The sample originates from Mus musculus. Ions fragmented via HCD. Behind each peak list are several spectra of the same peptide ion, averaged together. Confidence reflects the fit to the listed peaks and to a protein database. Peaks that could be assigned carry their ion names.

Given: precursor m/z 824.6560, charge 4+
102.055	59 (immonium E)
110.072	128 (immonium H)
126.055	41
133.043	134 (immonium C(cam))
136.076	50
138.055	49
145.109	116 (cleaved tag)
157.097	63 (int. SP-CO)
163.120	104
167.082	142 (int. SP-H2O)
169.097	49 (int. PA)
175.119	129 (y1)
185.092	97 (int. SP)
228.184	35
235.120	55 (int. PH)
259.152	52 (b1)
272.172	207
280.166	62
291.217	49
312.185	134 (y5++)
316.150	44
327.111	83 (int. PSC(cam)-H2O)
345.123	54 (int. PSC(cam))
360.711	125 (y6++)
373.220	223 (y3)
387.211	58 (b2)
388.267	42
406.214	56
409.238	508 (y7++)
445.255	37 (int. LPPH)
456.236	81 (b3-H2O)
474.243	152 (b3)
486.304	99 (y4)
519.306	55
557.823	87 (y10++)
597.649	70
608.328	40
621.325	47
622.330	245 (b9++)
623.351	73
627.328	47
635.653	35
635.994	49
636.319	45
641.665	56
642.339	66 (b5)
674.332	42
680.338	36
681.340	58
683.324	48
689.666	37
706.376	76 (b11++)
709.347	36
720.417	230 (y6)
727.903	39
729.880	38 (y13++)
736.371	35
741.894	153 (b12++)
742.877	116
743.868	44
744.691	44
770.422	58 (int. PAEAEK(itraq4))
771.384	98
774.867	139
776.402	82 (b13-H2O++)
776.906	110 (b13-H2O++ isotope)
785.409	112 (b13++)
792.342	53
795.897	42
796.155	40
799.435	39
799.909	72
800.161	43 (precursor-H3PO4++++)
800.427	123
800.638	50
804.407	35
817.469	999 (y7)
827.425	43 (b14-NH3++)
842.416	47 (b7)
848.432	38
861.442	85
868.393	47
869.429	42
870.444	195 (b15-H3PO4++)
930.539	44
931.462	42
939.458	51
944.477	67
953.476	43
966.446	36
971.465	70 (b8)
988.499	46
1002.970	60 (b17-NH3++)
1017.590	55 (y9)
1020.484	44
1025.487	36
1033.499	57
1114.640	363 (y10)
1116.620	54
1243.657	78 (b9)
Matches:
#1 (itraq4)-NQSPAEAEK(itraq4)PAASTS(ph)PSC(cam)PSLPPHLPTR | 0.70
#2 (itraq4)-NQSPAEAEK(itraq4)PAAS(ph)TSPSC(cam)PSLPPHLPTR | 0.20
#3 (itraq4)-NQSPAEAEK(itraq4)PAAST(ph)SPSC(cam)PSLPPHLPTR | 0.10
The peaks do not settle the modification site.
Protein: Nuclear pore complex protein Nup88 (Nup88, Q8CEC0); Position in protein: 33-60